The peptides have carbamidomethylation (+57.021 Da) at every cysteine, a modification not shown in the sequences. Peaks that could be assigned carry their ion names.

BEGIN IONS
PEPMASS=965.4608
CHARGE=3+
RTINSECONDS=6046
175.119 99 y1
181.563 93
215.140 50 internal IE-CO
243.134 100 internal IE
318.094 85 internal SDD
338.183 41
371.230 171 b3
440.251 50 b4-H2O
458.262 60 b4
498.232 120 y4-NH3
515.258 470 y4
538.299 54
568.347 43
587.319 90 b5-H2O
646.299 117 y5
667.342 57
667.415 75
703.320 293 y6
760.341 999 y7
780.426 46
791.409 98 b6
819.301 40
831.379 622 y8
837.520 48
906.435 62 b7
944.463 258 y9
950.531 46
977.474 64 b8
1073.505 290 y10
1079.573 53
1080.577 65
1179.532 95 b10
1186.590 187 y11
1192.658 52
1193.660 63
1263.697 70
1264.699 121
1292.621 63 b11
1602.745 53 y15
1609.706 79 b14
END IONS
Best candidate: SLK[Acetyl]SFWDASDISDDVIELAGGMPNER 0.70; [Acetyl]-SLKSFWDASDISDDVIELAGGMPNER 0.25
The site of the modification is ambiguous.
Protein's organism: Saccharomyces cerevisiae

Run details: Sampled organism(s): Saccharomyces cerevisiae. Sample conditions: material: cells; medium: medium lacking leucine and uracil. Digestion of the proteins employed trypsin. Fragment spectra were generated by HCD and measured on Orbitrap Eclipse.